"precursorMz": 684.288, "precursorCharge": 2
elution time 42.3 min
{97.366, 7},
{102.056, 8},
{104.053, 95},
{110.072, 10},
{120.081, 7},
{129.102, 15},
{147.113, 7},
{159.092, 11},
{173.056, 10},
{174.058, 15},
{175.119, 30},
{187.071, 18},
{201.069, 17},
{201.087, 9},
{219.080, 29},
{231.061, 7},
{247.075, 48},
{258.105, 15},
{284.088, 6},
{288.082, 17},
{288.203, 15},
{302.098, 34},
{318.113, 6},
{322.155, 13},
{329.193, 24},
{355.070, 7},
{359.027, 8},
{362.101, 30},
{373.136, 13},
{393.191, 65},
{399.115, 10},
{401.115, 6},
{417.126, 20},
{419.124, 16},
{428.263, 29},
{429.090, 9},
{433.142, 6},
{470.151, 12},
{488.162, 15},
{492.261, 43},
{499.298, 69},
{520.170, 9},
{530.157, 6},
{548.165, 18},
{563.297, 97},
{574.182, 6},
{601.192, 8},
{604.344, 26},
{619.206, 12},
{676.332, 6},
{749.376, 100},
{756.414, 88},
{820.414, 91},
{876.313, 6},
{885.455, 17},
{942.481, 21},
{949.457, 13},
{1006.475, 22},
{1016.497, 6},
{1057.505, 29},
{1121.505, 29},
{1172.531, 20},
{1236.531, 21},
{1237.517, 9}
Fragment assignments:
m/z 102.06: imm(E)
m/z 104.05: imm(M)
m/z 159.09: imm(W)
m/z 173.06: int. DG
m/z 175.12: y1
m/z 187.07: int. GE
m/z 201.09: int. EA
m/z 219.08: a2
m/z 231.06: int. DD
m/z 247.08: b2
m/z 284.09: int. DGE-H2O
m/z 288.08: int. DDG
m/z 302.10: int. DGE
m/z 322.16: y2
m/z 329.19: y3-CH4SO
m/z 362.10: b3
m/z 373.14: int. DGEA
m/z 393.19: y3
m/z 401.12: b4-H2O
m/z 417.13: int. DDGE
m/z 419.12: b4
m/z 428.26: y4-CH4SO
m/z 492.26: y4
m/z 499.30: y5-CH4SO
m/z 520.17: a5
m/z 530.16: b5-H2O
m/z 548.17: b5
m/z 563.30: y5
m/z 601.19: b6-H2O
m/z 619.21: b6
m/z 749.38: y6
m/z 756.41: y7-CH4SO
m/z 820.41: y7
m/z 876.31: b8
m/z 885.46: y8-CH4SO
m/z 942.48: y9-CH4SO
m/z 949.46: y8
m/z 1006.48: y9
m/z 1057.51: y10-CH4SO
m/z 1121.51: y10
m/z 1172.53: y11-CH4SO
m/z 1236.53: y11
Best hit: MDDGEAWAVAM[Oxidation]R, probability 0.99
Modified residues: oxidation on M11; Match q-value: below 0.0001; From protein: Membrane protein involved in aromatic hydrocarbon degradation (Pden_0590, A1AZK8); Taxon: Paracoccus denitrificans; Measured neutral mass: 1366.561 Da; Residues the ladder does not order: none

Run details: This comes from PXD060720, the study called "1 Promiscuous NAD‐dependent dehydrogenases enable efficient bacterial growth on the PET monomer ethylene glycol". Sample: Paracoccus denitrificans SD1. Conditions of this sample: material: cells. enzyme=trypsin. The spectra come from Orbitrap Exploris 480, and fragmentation was by HCD.